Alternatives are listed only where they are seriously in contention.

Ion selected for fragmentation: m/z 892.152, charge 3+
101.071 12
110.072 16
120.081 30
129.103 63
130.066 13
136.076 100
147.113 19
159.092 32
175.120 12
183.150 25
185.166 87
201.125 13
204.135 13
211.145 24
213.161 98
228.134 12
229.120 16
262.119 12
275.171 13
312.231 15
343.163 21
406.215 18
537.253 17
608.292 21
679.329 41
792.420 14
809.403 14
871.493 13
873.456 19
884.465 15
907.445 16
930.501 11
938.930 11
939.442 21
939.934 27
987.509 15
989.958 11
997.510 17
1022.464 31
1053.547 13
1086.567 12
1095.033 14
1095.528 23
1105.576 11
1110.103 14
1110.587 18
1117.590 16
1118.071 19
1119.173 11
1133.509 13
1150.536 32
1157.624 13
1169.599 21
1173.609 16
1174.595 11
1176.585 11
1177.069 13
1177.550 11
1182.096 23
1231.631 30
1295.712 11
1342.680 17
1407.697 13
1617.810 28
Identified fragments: 147.113: y1 +K, 204.135: y2 +G, 275.171: y3 +A, 406.215: y4 +M, 537.253: y5 +M, 608.292: y6 +A, 679.329: y7 +A, 792.420: y8 +I, 907.445: y9 +D, 1022.464: y10 +D, 1150.536: y11 +Q, 1617.810: y16, 809.403: y16++, 873.456: y17++ +K, 1117.590: y21++, 1182.096: y22++ +E, 1231.631: y23++ +V, 213.161: b2 +VL, 312.231: b3 +V, 129.103: y1-H2O, 1133.509: y11-NH3, 185.166: a2, 183.150: int(PI-CO), 201.125: int(TV), 211.145: int(PI), 228.134: int(NI), 229.120: int(VE), 262.119: int(NF), 343.163: int(VEN), 101.071: imm. Q, 120.081: imm. F
Candidate sequences:
* VLVENFNIKPIGTVQDDIAAMMAGK (confidence 90%)
Cleavages seen: 16 of 24
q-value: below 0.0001
Source protein: Hydroxylamine reductase (hcp, P31101)
Precursor neutral mass: 2673.434 Da
Order not fixed by the main ion series: V1-L2, N5-I8, P10-V14

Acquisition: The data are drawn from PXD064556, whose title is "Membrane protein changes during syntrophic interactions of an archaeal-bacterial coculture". The study covers Nitratidesulfovibrio vulgaris str. Hildenborough and Methanococcus maripaludis S2. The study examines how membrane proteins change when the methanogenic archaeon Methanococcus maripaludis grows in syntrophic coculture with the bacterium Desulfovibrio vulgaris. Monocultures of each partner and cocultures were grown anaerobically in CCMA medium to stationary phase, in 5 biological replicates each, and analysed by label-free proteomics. Recorded for this sample: material: whole cells; medium: CCMA medium, anaerobic, 37 °C; time: stationary phase. Enzyme: trypsin. Peptides were fragmented with HCD and the spectra were recorded on Orbitrap Exploris 480.